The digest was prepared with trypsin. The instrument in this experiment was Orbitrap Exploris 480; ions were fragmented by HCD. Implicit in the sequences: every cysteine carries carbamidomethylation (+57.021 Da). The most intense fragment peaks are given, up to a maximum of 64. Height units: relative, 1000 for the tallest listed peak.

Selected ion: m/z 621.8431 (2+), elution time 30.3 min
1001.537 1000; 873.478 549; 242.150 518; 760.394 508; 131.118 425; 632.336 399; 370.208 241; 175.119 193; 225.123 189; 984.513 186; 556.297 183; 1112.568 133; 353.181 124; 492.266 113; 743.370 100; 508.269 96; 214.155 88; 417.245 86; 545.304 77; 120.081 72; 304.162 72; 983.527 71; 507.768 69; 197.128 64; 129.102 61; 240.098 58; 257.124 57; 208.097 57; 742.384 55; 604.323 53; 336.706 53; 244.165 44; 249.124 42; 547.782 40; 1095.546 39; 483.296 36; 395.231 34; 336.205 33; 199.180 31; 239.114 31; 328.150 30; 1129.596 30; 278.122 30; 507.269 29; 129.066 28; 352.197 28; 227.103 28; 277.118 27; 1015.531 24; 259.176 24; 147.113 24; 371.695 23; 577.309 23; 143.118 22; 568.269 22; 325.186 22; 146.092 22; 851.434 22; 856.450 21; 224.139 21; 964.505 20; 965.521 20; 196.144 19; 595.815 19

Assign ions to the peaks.
175.119 is y1; 304.162 is y2; 417.245 is y3; 545.304 is y4; 632.336 is y5; 760.394 is y6; 873.478 is y7; 1001.537 is y8; 1129.596 is y9; 242.150 is b2; 370.208 is b3; 483.296 is b4; 742.384 is y6-H2O; 743.370 is y6-NH3; 371.695 is y6-H2O^2; 856.450 is y7-NH3; 983.527 is y8-H2O; 984.513 is y8-NH3; 492.266 is y8-H2O^2; 1112.568 is y9-NH3; 556.297 is y9-H2O^2; 224.139 is b2-H2O; 225.123 is b2-NH3; 352.197 is b3-H2O; 353.181 is b3-NH3; 214.155 is a2; 257.124 is internal QQ

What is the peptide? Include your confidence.
LQQLQSQLER
Assignment confidence: confident
Next best: n/a

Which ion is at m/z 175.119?
The ion y1 gives the peak at m/z 175.119; it corresponds to the last residue (R), charge 1+.

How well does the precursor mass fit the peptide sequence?
Taking 621.8437 as the calculated m/z, the error equals -0.9 ppm.